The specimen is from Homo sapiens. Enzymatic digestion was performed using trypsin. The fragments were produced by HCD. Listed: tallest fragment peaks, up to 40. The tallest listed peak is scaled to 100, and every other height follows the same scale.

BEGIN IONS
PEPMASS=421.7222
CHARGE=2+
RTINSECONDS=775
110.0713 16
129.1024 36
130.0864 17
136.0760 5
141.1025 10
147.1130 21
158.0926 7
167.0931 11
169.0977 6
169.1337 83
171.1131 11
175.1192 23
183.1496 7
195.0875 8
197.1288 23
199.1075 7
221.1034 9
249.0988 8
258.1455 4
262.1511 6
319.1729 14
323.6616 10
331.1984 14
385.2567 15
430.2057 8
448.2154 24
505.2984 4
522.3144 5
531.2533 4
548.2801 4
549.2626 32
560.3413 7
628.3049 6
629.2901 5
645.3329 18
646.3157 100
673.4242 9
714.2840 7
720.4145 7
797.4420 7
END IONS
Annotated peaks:
175.1192: y1 +R
262.1511: y2 +S
319.1729: y3 +G
448.2154: y4 +Q[+0.9840]
549.2626: y5 +T
646.3157: y6 +P
323.6616: y6^2+
197.1288: b2 +PV
158.0926: y1-NH3
430.2057: y4-H2O
531.2533: y5-H2O
628.3049: y6-H2O
629.2901: y6-NH3
169.1337: a2
171.1131: internal-PT-CO
199.1075: internal-PT
Proposed sequence: PVPTQ[+0.9840]GSR
Confidence: high, 99%
Mass error: +0.6 ppm | Cleavages seen: 6 of 7 | Measured neutral mass: 841.430 Da